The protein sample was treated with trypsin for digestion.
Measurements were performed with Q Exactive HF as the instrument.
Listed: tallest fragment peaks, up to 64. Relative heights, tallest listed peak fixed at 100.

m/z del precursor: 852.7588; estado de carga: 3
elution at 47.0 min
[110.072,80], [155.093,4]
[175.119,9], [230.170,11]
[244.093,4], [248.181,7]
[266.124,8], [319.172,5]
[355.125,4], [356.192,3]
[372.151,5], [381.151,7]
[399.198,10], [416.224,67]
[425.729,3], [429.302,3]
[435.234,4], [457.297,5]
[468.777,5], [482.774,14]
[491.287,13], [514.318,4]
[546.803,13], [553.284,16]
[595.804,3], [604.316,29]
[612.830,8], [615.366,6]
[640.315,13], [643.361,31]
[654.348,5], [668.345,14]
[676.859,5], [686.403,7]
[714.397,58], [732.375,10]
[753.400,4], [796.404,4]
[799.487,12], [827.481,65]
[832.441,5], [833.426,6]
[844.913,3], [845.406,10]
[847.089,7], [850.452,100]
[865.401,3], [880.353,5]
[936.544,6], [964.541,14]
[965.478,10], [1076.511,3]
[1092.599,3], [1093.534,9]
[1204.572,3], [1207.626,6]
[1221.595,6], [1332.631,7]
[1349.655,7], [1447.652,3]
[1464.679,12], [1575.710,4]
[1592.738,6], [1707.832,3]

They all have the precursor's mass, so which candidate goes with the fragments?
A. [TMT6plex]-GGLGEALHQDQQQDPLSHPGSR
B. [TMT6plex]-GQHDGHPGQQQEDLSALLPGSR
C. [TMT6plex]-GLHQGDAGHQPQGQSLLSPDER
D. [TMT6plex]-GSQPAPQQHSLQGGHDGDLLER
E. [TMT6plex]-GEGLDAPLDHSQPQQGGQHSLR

A, sequence [TMT6plex]-GGLGEALHQDQQQDPLSHPGSR.

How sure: 0.99
Labelled peaks:
175.12	y1
319.17	y3
416.22	y4
553.28	y5
640.32	y6
753.40	y7
850.45	y8
425.73	y8++
965.48	y9
1093.53	y10
1221.60	y11
1349.66	y12
1464.68	y13
1592.74	y14
865.40	y15++
457.30	b3
514.32	b4
643.36	b5
714.40	b6
827.48	b7
964.54	b8
482.77	b8++
1092.60	b9
546.80	b9++
1207.63	b10
604.32	b10++
668.35	b11++
732.38	b12++
796.40	b13++
399.20	y4-NH3
832.44	y8-H2O
833.43	y8-NH3
1076.51	y10-NH3
1204.57	y11-NH3
1332.63	y12-NH3
1447.65	y13-NH3
1575.71	y14-NH3
595.80	b10-NH3++
844.91	b14-H2O++
845.41	b14-NH3++
429.30	a3
615.37	a5
686.40	a6
799.49	a7
936.54	a8
847.09	precursor-NH3+++
244.09	int QD
266.12	int HQ
372.15	int QDQ
381.15	int HQD
435.23	int PLSH
110.07	Imm-H
230.17	intact tag